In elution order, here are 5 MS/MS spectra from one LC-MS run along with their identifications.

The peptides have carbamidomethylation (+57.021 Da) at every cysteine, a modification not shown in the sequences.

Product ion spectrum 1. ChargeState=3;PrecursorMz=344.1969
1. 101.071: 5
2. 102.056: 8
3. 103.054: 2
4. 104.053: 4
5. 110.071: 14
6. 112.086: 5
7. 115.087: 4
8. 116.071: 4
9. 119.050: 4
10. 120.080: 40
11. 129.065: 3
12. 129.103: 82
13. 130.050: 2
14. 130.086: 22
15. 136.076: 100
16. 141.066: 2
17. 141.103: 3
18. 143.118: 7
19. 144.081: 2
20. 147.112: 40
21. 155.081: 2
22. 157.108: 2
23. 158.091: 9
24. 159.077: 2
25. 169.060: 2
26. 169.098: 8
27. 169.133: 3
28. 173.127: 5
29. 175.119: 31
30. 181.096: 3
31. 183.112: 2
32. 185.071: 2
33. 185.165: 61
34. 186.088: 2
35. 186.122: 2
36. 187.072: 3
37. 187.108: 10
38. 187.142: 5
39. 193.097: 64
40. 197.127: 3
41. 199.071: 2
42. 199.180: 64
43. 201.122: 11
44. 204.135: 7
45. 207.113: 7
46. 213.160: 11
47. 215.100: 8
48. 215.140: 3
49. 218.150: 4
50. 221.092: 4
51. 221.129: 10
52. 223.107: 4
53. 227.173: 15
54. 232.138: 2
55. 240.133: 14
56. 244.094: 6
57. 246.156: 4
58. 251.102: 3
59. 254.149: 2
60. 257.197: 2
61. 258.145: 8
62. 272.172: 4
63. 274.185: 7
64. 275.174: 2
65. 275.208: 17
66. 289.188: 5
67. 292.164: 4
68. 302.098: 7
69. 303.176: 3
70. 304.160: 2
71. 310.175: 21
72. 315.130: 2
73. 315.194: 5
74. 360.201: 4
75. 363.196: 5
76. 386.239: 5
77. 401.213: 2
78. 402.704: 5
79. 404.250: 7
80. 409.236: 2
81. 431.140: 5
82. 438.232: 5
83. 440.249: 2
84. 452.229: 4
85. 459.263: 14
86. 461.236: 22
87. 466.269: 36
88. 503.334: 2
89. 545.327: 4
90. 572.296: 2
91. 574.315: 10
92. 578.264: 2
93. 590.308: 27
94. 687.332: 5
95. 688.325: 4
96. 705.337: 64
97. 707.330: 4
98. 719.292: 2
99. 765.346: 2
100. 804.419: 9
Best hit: ILVDGEEKK
Assignment confidence: 0.99
PTMs: none
Annotation:
- Imm-E, 102.056
- y1-H2O+, 129.103
- y1-NH3+, 130.086
- y1+, 147.112
- a2+, 199.180
- b2+, 227.173
- y2-H2O+, 257.197
- y4-H2O++, 258.145
- y2+, 275.208
- int(DGE), 302.098
- y3-H2O+, 386.239
- y7++, 402.704
- y3+, 404.250
- int(DGEE), 431.140
- y5-H2O+, 572.296
- y5+, 590.308
- y6-H2O+, 687.332
- y6-NH3+, 688.325
- y6+, 705.337
- y7+, 804.419

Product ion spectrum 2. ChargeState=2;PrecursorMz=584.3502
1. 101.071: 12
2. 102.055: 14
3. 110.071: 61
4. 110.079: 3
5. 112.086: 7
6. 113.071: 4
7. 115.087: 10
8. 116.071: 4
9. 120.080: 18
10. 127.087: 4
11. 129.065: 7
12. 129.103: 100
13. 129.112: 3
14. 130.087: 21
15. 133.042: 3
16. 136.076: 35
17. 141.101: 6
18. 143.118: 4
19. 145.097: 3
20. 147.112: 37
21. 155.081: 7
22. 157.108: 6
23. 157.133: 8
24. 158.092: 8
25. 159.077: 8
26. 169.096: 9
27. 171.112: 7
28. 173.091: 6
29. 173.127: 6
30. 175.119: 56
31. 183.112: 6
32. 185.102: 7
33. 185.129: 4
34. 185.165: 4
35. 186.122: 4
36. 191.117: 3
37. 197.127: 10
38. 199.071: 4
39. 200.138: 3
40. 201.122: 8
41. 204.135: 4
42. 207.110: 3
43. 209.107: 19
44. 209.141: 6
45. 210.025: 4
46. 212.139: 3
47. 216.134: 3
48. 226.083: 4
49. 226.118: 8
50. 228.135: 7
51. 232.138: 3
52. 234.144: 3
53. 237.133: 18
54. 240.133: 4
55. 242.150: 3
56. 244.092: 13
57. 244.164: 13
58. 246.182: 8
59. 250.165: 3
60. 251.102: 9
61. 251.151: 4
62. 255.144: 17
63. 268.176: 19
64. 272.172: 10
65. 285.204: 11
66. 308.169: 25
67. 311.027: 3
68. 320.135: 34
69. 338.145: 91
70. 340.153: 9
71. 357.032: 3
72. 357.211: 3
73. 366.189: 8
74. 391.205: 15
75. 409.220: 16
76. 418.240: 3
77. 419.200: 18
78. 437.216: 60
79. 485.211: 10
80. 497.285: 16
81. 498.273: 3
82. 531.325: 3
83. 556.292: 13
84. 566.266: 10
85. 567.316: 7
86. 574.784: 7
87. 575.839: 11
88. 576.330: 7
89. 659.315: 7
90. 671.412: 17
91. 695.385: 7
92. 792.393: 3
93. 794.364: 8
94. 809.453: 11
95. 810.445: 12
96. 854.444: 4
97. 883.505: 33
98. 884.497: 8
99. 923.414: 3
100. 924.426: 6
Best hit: KRPDNLVLGR
Assignment confidence: 0.90
PTMs: none
Annotation:
- Imm-R-NH3, 112.086
- Imm-R, 129.112
- y1-H2O+, 157.108
- y1-NH3+, 158.092
- y1+, 175.119
- y2+, 232.138
- b2-NH3+, 268.176
- b2+, 285.204
- b4+, 497.285
- parent-NH3++, 575.839
- y6+, 671.412
- y8+, 883.505

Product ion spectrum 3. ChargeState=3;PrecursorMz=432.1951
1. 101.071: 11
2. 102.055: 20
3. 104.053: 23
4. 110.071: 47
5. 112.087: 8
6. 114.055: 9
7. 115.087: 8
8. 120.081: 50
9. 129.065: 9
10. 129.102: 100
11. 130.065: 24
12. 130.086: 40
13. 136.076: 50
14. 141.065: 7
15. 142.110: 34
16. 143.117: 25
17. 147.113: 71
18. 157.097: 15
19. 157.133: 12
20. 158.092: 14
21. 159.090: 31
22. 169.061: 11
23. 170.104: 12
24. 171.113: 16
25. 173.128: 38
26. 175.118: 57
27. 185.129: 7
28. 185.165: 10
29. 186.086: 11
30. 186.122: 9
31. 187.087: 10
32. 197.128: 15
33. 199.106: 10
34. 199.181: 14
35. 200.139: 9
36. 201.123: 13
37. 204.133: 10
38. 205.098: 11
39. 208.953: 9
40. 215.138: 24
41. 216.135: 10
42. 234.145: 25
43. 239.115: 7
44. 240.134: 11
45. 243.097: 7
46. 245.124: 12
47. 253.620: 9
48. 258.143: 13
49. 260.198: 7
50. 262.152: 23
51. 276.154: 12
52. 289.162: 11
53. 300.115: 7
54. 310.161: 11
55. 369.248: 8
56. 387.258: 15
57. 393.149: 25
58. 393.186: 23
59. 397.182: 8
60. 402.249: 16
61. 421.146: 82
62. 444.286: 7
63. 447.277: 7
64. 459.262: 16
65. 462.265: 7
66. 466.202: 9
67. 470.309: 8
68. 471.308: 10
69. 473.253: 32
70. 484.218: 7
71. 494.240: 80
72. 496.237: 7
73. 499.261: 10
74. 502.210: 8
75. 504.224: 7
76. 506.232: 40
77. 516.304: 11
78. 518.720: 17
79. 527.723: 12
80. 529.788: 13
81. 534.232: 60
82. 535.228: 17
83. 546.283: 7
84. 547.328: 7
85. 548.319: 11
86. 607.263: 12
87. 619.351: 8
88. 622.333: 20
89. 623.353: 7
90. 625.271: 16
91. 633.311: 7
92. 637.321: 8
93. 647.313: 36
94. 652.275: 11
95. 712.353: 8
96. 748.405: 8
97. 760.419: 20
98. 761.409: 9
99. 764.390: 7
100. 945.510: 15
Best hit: GTHTSWMTMSR
Assignment confidence: 0.99
PTMs: none
Annotation:
- Imm-M, 104.053
- Imm-H, 110.071
- Imm-R-NH3, 112.087
- b2-H2O+, 141.065
- y1-NH3+, 158.092
- Imm-W, 159.090
- y1+, 175.118
- y4-NH3++, 239.115
- y2-NH3+, 245.124
- y2+, 262.152
- y3+, 393.186
- b4+, 397.182
- b5-H2O+, 466.202
- b5+, 484.218
- y4+, 494.240
- y5-H2O+, 607.263
- y5+, 625.271
- b6-H2O+, 652.275

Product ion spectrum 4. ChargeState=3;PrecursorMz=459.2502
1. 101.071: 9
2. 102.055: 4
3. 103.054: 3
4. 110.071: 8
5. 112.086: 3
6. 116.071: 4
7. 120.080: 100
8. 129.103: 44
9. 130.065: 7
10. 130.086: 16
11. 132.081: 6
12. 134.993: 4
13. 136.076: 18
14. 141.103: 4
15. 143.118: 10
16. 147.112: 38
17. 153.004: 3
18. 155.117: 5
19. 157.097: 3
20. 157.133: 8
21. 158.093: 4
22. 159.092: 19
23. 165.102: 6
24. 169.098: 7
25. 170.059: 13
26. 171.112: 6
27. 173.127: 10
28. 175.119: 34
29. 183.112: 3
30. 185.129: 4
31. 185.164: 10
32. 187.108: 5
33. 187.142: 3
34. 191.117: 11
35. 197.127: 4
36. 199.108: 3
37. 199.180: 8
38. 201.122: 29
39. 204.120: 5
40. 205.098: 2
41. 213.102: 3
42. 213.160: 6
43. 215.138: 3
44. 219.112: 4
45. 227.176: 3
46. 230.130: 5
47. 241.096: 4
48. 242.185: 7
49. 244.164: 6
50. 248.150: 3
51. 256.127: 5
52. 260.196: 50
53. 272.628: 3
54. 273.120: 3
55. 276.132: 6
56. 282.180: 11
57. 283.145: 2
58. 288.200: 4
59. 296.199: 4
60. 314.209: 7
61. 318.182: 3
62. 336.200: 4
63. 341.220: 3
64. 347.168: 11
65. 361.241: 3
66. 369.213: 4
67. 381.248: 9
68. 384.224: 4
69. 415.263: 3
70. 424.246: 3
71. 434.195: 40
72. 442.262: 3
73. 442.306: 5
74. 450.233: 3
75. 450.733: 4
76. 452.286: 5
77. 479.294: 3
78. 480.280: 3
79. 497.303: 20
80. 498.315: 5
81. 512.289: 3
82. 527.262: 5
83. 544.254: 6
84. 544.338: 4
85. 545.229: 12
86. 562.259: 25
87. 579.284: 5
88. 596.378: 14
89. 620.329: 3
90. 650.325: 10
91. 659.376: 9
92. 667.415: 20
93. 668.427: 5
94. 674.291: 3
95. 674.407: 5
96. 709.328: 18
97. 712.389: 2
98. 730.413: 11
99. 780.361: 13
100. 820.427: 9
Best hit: KSPALVAFQSGDR
Assignment confidence: 0.99
PTMs: none
Annotation:
- Imm-Q, 101.071
- Imm-R-NH3, 112.086
- Imm-F, 120.080
- b3++, 157.097
- y1-NH3+, 158.093
- y1+, 175.119
- b2-NH3+, 199.108
- int(SPA), 256.127
- y5-H2O++, 272.628
- y2-NH3+, 273.120
- int(PAL), 282.180
- int(VAF), 318.182
- y3+, 347.168
- int(SPAL), 369.213
- int(PALV), 381.248
- b4+, 384.224
- y4+, 434.195
- int(PALVA), 452.286
- b5-H2O+, 479.294
- b5-NH3+, 480.280
- y5-NH3+, 545.229
- y5+, 562.259
- b6+, 596.378
- b7+, 667.415
- y6+, 709.328
- y7+, 780.361

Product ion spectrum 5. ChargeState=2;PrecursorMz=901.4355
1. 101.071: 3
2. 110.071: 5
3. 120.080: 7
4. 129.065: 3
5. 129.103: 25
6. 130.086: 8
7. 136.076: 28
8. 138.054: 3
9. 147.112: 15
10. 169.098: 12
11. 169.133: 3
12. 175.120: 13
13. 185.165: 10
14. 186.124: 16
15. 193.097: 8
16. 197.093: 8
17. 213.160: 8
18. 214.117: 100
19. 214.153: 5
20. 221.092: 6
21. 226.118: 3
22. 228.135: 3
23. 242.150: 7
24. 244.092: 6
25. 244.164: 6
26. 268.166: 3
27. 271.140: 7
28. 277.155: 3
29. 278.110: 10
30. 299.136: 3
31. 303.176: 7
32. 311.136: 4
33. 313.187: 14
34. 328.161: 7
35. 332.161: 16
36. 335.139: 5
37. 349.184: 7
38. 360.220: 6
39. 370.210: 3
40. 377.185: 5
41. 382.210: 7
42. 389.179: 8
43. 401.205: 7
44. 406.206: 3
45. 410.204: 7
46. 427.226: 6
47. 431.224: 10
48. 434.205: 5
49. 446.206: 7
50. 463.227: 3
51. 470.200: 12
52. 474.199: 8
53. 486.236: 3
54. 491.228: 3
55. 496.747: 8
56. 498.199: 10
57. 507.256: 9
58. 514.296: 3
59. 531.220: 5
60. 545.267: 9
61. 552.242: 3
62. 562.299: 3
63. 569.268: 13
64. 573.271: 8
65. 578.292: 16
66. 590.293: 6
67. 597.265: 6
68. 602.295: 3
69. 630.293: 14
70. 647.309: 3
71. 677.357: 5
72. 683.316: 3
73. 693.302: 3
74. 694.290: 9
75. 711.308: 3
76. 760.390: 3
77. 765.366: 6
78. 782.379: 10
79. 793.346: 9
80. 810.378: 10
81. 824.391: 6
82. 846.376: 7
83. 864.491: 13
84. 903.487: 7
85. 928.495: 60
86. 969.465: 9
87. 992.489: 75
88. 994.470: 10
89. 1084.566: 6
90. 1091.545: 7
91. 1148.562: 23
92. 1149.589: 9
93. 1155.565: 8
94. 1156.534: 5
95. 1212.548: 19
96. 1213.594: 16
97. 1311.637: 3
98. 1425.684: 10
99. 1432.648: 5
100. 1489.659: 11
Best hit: VNVGGYGYPAM[Oxidation]VAM[Oxidation]NVK
Assignment confidence: 0.99
PTMs: oxidation on M11 and oxidation on M14
Annotation:
- y1-H2O+, 129.103
- y1-NH3+, 130.086
- Imm-Y, 136.076
- y1+, 147.112
- a2+, 186.124
- int(GY-CO), 193.097
- b2-NH3+, 197.093
- b2+, 214.117
- int(GY), 221.092
- int(NVG), 271.140
- int(GGY), 278.110
- b3+, 313.187
- int(NVGG), 328.161
- int(YPA), 332.161
- y3+, 360.220
- b4+, 370.210
- int(GYPA), 389.179
- b5-NH3+, 410.204
- b5+, 427.226
- int(PAM[Oxidation]VA), 486.236
- y9++, 496.747
- y4+, 507.256
- y5-CH4SO+, 514.296
- b6-NH3+, 573.271
- y5+, 578.292
- b6+, 590.293
- b7-NH3+, 630.293
- b7+, 647.309
- y6+, 677.357
- a8+, 782.379
- b8-NH3+, 793.346
- b8+, 810.378
- y7+, 824.391
- y9+, 992.489
- y10-CH4SO+, 1091.545
- y11-CH4SO+, 1148.562
- y10+, 1155.565
- y11+, 1212.548
- y12-CH4SO+, 1311.637
- y13+, 1432.648
- y14+, 1489.659

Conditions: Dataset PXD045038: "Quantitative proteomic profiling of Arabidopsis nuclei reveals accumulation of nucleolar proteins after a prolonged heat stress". The sample analysed here came from Arabidopsis thaliana. Experimental condition: strain: Col-0; material: seedling nuclei; time: 15-day-old seedlings; medium: MS medium with 1% sucrose; extract: nuclear protein extract. The proteins underwent trypsin digestion. Spectrometer: Q Exactive Plus.